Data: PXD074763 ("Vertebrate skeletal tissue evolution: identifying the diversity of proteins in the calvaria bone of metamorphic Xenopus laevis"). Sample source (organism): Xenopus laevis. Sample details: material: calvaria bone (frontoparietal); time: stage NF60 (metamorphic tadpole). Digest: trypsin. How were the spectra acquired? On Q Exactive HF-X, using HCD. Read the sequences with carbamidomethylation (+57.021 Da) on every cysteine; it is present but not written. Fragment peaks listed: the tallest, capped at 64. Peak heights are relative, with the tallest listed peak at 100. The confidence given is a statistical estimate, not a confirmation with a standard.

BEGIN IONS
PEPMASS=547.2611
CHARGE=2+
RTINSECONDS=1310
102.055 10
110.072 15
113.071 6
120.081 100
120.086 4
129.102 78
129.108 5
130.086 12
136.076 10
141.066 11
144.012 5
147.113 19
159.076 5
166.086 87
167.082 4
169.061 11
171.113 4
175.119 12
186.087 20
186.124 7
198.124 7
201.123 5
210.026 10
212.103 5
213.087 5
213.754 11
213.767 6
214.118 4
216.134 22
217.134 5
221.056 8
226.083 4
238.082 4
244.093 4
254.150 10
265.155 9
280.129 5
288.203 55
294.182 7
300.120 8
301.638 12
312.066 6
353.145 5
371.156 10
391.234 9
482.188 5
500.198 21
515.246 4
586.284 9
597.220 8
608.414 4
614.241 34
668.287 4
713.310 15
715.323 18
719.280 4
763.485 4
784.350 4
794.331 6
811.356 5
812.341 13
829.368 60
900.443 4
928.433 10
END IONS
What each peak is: 102.055 -> imm. E, 120.081 -> imm. F, 166.086 -> y1+, 198.124 -> b2-H2O+, 216.134 -> b2+, 265.155 -> y2+, 300.120 -> int PDS, 371.156 -> int PDSA, 500.198 -> int PDSAE, 515.246 -> b5+, 586.284 -> b6+, 614.241 -> int PDSAEN, 715.323 -> b7+, 811.356 -> b8-H2O+, 812.341 -> b8-NH3+, 829.368 -> b8+, 900.443 -> a9+, 928.433 -> b9+
Peptide matches:
1. SKPDSAENVF, firm, 98%
Mods: none
Chemical formula: C47H72N12O18
Theoretical neutral mass: 1092.5088 Da
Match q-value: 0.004
Precursor neutral mass: 1092.508 Da
Termini: one end was not made by the enzyme
Stretches of unproven order: S1-K2, P3-S5